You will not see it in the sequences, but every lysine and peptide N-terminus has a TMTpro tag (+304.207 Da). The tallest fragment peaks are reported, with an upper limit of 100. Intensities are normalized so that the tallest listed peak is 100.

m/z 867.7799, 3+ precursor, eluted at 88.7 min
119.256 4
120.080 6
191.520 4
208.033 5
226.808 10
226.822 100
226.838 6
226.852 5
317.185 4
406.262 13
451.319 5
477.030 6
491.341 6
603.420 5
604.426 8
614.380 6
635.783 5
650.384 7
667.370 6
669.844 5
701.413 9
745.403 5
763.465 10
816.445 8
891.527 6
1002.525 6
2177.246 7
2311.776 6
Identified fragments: 406.262 b1; 763.465 b4; 701.413 y3; 816.445 y4; 650.384 b3; 1002.525 y5; 891.527 b5; 614.380 y2; 120.080 immonium F; 451.319 y1
Putative peptide: TPFLQGENFNFWDSYK (99%)
Chemical formula: C111[13C]14H175N23[15N]4O33
Calculated mass: 2600.3197 Da
Error: -0.7 ppm
Explained intensity: 28%
Cleavages seen: 9 of 15
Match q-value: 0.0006

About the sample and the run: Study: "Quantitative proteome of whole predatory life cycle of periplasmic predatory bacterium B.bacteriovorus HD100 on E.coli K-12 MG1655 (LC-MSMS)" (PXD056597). Origin (species): Bdellovibrio bacteriovorus HD100. Experimental condition: strain: HD100 and K-12 MG1655; material: cell pellet; genotype: wild type; medium: Ca/HEPES buffer. Enzyme used for proteolysis: trypsin. Instrument = Orbitrap Fusion Lumos.